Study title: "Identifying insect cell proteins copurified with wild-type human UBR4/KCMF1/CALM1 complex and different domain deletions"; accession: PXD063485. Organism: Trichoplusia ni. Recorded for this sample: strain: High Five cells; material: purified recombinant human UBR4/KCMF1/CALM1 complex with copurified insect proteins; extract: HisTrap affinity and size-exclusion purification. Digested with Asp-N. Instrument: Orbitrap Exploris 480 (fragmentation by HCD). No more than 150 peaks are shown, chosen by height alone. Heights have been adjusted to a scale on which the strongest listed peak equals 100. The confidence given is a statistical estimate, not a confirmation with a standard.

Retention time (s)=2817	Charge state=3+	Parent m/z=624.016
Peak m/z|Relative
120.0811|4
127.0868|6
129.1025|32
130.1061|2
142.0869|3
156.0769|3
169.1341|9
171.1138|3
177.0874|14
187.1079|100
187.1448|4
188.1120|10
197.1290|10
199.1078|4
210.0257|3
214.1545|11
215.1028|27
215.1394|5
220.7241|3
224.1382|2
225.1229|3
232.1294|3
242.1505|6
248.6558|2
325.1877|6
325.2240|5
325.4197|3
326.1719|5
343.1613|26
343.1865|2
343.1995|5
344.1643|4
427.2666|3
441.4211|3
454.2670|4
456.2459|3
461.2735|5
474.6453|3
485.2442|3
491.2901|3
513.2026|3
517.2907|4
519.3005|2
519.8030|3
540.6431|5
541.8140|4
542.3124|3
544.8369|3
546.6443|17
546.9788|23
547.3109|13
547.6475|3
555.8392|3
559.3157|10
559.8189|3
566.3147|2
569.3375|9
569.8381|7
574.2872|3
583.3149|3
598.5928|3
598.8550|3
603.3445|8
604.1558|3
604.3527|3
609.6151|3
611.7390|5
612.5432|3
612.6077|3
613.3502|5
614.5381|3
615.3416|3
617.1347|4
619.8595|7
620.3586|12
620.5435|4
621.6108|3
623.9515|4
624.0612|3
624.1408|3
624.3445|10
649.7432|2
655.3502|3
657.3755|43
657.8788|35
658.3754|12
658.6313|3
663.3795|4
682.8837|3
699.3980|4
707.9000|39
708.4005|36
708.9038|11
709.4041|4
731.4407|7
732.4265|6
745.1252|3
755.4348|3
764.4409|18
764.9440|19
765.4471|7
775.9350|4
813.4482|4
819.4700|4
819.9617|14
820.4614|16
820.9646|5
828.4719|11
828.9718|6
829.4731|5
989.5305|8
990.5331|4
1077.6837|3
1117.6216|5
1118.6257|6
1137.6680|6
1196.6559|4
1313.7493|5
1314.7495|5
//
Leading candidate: DVQITPVKEEKAAKGVSA
Confidence: secure
Monoisotopic mass: 1869.0207 Da; Share of listed intensity explained: 65%; Cleavages seen: 10 of 17; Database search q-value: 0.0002; Protein match: Small ribosomal subunit protein mS26 (LOC113502144, A0A7E5WF71); Taxon: Trichoplusia ni
Fragment assignments:
169.1341: internal PV-CO
171.1138: internal TP-CO
177.0874: y(2)
187.1079: a(2)
187.1448: internal IT-CO
188.1120: a(2) iso1
197.1290: internal PV
199.1078: internal TP
214.1545: internal QI-CO
215.1028: b(2)
215.1394: internal IT
242.1505: internal QI
325.1877: internal QIT-H2O
325.2240: internal PVK
343.1613: b(3)
343.1995: internal QIT
344.1643: b(3) iso1
454.2670: internal PVKE
456.2459: b(4)
461.2735: y(5)
559.3157: y(11)^2
559.8189: y(11)^2 iso1
603.3445: y(7)
604.3527: y(7) iso1
657.3755: y(13)^2
657.8788: y(13)^2 iso1
658.3754: y(13)^2 iso2
707.9000: y(14)^2
708.4005: y(14)^2 iso1
708.9038: y(14)^2 iso2
709.4041: y(14)^2 iso3
731.4407: y(8)
755.4348: y(15)-H2O^2
764.4409: y(15)^2
764.9440: y(15)^2 iso1
765.4471: y(15)^2 iso2
819.4700: y(16)-H2O^2
819.9617: y(16)-NH3^2
820.4614: y(16)-NH3^2 iso1
820.9646: y(16)-NH3^2 iso2
828.4719: y(16)^2
828.9718: y(16)^2 iso1
829.4731: y(16)^2 iso2
989.5305: y(10)
990.5331: y(10) iso1
1117.6216: y(11)
1118.6257: y(11) iso1
1313.7493: y(13)
1314.7495: y(13) iso1